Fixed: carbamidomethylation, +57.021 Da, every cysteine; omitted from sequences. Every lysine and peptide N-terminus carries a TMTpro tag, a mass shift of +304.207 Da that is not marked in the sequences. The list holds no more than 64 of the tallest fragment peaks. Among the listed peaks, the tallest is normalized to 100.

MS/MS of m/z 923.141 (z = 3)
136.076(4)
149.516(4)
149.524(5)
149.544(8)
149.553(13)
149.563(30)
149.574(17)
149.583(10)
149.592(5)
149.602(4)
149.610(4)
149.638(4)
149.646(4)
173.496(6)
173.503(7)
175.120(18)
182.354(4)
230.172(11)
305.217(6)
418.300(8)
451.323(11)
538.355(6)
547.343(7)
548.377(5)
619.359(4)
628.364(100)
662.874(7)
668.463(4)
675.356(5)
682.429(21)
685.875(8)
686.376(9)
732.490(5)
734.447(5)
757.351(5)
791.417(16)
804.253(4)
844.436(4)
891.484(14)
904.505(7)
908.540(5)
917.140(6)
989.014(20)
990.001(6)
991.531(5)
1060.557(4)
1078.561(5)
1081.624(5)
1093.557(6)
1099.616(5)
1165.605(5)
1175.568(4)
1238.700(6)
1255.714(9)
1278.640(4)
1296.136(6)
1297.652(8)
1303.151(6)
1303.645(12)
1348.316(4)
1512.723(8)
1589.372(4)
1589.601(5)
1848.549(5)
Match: LEEDISSSMTN[+0.9840]STAASRPPVTLR
Confidence: almost certain, 99%
Alternative assignments: none
Modified residues: deamidation on N11
Elemental formula: C109[13C]7H196N30[15N]2O43S
Calculated monoisotopic mass: 2766.4030 Da
Intensity explained: 50%
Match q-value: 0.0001
Observed mass: 2766.401 Da
Order not shown by the fragments: E3-D4, M9-T10, S12-R17, P18-L22
Peak labels:
y12^2+ 628.364
y6 682.429
y19^2+ 989.014
y1 175.120
b4 791.417
y12 1255.714
y13^2+ 13C 686.376
y13^2+ 685.875
b1 418.300
b11 1512.723
b2 547.343
b5 904.505
y12-17 1238.700
cleaved tag 305.217
precursor-18^3+ 917.140
b6 991.531
b7 1078.561
y8-17 908.540
b8 1165.605
b7-18 1060.557
y22^2+ 1175.568
y12-18^2+ 619.359
b9-18 1278.640

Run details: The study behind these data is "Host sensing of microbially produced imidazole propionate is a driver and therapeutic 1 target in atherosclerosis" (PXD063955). Sampled organism(s): Mus musculus. Digestion: trypsin. MS instrument: Orbitrap Fusion | fragmentation: HCD.